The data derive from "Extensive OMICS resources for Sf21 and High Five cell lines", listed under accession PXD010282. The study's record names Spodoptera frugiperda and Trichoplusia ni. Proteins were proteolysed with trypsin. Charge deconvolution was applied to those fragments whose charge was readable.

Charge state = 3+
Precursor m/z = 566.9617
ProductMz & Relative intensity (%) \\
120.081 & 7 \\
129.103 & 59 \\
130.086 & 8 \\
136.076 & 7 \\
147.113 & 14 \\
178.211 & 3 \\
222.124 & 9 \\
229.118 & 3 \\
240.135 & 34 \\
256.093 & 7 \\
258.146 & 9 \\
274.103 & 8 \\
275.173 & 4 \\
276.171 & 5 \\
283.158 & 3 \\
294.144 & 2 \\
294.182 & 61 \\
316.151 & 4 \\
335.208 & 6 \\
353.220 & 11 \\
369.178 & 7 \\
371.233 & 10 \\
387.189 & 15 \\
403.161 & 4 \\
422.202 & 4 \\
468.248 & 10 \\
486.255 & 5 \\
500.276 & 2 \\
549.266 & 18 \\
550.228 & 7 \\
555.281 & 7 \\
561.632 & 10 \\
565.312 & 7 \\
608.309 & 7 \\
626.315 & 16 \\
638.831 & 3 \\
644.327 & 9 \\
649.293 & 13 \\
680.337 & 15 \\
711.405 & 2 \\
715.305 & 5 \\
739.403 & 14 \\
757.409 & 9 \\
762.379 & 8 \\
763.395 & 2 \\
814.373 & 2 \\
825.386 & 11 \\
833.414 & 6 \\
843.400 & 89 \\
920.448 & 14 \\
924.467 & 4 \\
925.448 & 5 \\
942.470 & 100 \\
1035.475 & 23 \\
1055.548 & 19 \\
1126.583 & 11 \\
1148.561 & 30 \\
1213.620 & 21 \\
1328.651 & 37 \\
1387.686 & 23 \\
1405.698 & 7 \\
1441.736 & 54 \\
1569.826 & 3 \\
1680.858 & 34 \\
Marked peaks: imm F at 120.08, y1-H2O at 129.10, y1-NH3 at 130.09, imm Y at 136.08, y1 at 147.11, int. LD at 229.12, b2-H2O at 240.14, int. DSA-H2O at 256.09, b2 at 258.15, int. DSA at 274.10, y2-H2O at 276.17, y4 2+ at 283.16, y2 at 294.18, int. LDS at 316.15, b3-H2O at 353.22, b3 at 371.23, int. LDSA at 387.19, y6 2+ at 422.20, b4-H2O at 468.25, b4 at 486.26, int. YDRD at 550.23, b5-H2O at 555.28, y4 at 565.31, b6-H2O at 626.32, b6 at 644.33, y5 at 680.34, b7-H2O at 739.40, b7 at 757.41, y6-H2O at 825.39, y6 at 843.40, y7-H2O at 924.47, y7-NH3 at 925.45, y7 at 942.47, y8 at 1055.55, y9 at 1126.58, y10 at 1213.62, y11 at 1328.65, b12-H2O at 1387.69, b12 at 1405.70, y12 at 1441.74, y13 at 1569.83
Sequence: EKLDSAIVYDRDFK, 99%
Mods: none | Precursor error: +0.5 ppm | Explained intensity: 78% | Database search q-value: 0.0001 | Species: Trichoplusia ni | Precursor neutral mass: 1697.863 Da